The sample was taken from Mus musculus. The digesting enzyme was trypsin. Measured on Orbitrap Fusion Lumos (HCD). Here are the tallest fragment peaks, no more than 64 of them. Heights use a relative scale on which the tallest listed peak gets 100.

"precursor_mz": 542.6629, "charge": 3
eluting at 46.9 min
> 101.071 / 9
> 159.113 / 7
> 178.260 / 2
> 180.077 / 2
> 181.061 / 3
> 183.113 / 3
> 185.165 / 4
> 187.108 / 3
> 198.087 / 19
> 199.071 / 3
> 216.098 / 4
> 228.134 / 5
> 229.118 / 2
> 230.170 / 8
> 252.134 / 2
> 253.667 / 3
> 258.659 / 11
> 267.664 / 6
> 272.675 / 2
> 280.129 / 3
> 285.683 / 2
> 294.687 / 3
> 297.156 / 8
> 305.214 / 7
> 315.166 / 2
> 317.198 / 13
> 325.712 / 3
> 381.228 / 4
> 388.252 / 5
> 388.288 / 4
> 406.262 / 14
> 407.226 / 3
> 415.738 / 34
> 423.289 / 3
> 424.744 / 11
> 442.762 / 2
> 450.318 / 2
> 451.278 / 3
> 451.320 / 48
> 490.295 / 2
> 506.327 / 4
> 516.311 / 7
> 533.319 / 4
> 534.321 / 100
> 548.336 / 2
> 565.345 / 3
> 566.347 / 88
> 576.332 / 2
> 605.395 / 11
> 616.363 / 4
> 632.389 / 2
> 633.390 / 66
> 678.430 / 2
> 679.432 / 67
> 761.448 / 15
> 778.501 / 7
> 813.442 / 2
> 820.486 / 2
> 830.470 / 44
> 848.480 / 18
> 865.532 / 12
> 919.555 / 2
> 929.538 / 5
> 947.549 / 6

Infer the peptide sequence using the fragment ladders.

The precursor m/z of 542.6629 at charge 3+ translates to a neutral mass of 1624.967 Da.

y ladder (C-terminus first), start = water + proton (19.018):
y1 451.320: +432.302 = K(+304.21)
y2 566.347: +115.027 = D
y3 679.432: +113.085 = L/I
y4 778.501: +99.069 = V
y5 865.532: +87.031 = S
Final y -> MH+: 760.44 = residues left unassigned

b ladder as read from the N-terminus, with a proton (1.007) as the base:
b1 406.262: +405.255 = T with the terminal +304.21
b2 534.321: +128.059 = Q
b3 633.390: +99.069 = V
b4 761.448: +128.058 = Q
b5 848.480: +87.032 = S
b6 947.549: +99.069 = V
The gap from the last b ion to the whole peptide (MH+, less water) is 660.41, which corresponds to residues left unassigned

The matching sequence is [+304.2071]-TQVQSVIDK[+304.2071], which has a calculated mass of 1624.965 Da. Telling L from I takes more than these masses.

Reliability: very high, 99%
Peak assignments: {"534.321": "b2+", "566.347": "y2+", "679.432": "y3+", "633.390": "b3+", "451.320": "y1+", "830.470": "b5-H2O+", "198.087": "int(QS-H2O)", "848.480": "b5+", "761.448": "b4+", "406.262": "b1+", "865.532": "y5+", "605.395": "a3+", "101.071": "imm(Q)", "297.156": "int(VQS-H2O)", "305.214": "cleaved tag", "516.311": "b2-H2O+", "778.501": "y4+", "159.113": "int(SV-CO)", "947.549": "b6+", "228.134": "int(QV)", "929.538": "b6-H2O+", "216.098": "int(QS)", "506.327": "a2+", "616.363": "b3-NH3+", "187.108": "int(SV)", "919.555": "a6+", "548.336": "y2-H2O+", "229.118": "int(ID)", "820.486": "a5+", "315.166": "int(VQS)"}